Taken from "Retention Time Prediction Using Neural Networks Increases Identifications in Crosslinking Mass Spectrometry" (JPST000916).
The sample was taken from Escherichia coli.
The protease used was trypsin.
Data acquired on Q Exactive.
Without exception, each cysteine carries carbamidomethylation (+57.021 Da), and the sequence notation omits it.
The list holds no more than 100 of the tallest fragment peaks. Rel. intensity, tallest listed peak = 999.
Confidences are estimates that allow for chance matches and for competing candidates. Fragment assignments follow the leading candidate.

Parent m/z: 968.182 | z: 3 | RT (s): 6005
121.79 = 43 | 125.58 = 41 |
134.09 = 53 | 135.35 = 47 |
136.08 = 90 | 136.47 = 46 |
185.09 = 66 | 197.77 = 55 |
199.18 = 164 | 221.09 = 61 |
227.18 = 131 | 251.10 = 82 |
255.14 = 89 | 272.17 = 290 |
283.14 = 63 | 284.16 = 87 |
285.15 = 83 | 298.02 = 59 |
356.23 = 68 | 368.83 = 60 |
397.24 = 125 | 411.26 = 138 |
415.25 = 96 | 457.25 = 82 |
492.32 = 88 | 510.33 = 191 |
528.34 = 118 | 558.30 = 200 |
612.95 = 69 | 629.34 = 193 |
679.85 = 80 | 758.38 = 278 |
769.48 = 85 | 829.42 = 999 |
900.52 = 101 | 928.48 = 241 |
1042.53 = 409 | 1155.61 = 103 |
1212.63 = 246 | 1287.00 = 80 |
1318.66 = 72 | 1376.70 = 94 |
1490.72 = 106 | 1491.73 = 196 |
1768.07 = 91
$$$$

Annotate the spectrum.
- y2 +PR, 272.17
- y4 +NA, 457.25
- y5 +T, 558.30
- y6 +A, 629.34
- y7 +E, 758.38
- y8 +A, 829.42
- y9 +V, 928.48
- y10 +N, 1042.53
- y11 +L, 1155.61
- y12 +G, 1212.63
- y14 +DY, 1490.72
- b2 +II, 227.18
- b5 +TTV, 528.34
- b7 +LQ, 769.48
- b8 +M, 900.52
- y2-NH3, 255.14
- b4-H2O, 411.26
- b5-H2O, 510.33
- a2, 199.18
- int. YG, 221.09
- int. NAP, 283.14
- int. GLN, 285.15
- int. ITTV, 415.25
- immonium Y, 136.08

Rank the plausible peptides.
IITTVLQMVVNSIDYGLNVAEATNAPR 0.99

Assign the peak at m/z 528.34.
Peak at m/z 528.34, assigned b5: the first 5 residues (IITTV), charge 1+.

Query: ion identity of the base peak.
The annotation at m/z 829.42 is y8, which stands for the last 8 residues (AEATNAPR), charge 1+.

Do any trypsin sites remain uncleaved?
It has none.